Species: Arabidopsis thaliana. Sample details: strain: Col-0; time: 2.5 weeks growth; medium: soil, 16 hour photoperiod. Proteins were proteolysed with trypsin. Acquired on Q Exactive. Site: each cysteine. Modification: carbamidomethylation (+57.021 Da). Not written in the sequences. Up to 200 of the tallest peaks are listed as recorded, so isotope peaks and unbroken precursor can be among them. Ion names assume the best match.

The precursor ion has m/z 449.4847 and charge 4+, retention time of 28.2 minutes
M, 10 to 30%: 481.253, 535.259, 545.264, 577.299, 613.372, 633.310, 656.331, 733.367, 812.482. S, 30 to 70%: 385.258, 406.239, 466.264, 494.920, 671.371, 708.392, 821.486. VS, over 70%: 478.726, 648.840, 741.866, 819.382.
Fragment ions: 466.264 is y(4), 708.392 is y(6), 821.486 is y(7), 648.840 is y(11)++, 741.866 is y(13)++, 494.920 is y(13)+++, 577.299 is y(5)-H2O, 733.367 is y(13)-NH3++, 819.382 is b(8)-H2O, 478.726 is b(9)-H2O++, 535.259 is b(10)-H2O++, 656.331 is b(12)-H2O++
Sequence: QLAGENSHHIIEATFK
Match confidence: high, 90%
PTMs: none
Molecular formula: C79H123N23O25
Theoretical neutral mass: 1793.9060 Da
Share of listed intensity explained: 71%
Backbone bonds with an ion: 5 of 15
Residues whose order the peaks leave open: Q1-A3, G4-E5, N6-H9, I11-E12, A13-K16